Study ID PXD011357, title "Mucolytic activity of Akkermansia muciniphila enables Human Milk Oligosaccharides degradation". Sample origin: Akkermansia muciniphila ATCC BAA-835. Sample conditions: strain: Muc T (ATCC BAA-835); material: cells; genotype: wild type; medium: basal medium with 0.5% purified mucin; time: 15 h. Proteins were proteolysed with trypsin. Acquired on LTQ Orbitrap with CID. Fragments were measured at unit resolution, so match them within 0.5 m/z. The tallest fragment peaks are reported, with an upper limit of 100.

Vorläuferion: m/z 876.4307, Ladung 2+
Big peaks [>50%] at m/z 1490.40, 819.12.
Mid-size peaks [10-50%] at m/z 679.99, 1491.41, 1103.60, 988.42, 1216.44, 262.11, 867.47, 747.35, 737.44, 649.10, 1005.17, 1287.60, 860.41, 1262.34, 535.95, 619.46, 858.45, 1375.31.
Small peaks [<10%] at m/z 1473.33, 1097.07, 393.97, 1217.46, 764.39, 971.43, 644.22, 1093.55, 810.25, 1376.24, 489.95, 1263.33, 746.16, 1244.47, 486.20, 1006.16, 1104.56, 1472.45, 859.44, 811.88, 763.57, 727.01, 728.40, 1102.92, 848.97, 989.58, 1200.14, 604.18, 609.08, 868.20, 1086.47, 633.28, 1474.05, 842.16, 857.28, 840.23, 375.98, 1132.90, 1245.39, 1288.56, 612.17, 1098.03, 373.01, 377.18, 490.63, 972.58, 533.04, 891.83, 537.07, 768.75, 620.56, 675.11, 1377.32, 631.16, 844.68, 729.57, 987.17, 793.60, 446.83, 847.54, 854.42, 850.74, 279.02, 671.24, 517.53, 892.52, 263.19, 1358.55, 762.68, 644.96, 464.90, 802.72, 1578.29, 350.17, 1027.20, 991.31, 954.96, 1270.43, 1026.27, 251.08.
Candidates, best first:
#1 DYDAALDQLKELDSR 99%
Mods: none | Theoretical neutral mass: 1750.8374 Da | Explained intensity: 75% | Neutral mass: 1750.847 Da | Order not fixed by the main ion series: S14-R15
Fragment assignments: 1490.40 [b13], 819.12 [y14²⁺], 679.99 [y12²⁺], 1491.41 [b13 13C], 1103.60 [y9], 988.42 [y8], 1216.44 [y10], 262.11 [y2], 867.47 [precursor-H2O²⁺], 747.35 [y6], 737.44 [y13²⁺], 649.10 [b6], 1005.17 [b9], 1287.60 [y11], 860.41 [y7], 1262.34 [b11], 535.95 [b5], 619.46 [y5], 1375.31 [b12], 1473.33 [y13 or b13-NH3], 393.97 [b3], 1217.46 [y10 13C], 971.43 [y8-NH3], 1376.24 [b12 13C], 1263.33 [b11 13C], 746.16 [b7-H2O], 1244.47 [b11-H2O], 1006.16 [b9 13C], 1104.56 [y9 13C], 1472.45 [b13-H2O], 989.58 [y8 13C], 1086.47 [y9-NH3], 375.98 [b3-H2O], 1288.56 [y11 13C], 972.58 [y8-NH3 13C], 537.07 [b5 13C], 620.56 [y5 13C], 631.16 [b6-H2O], 279.02 [b2], 464.90 [b4], 1270.43 [y11-NH3], 251.08 [a2]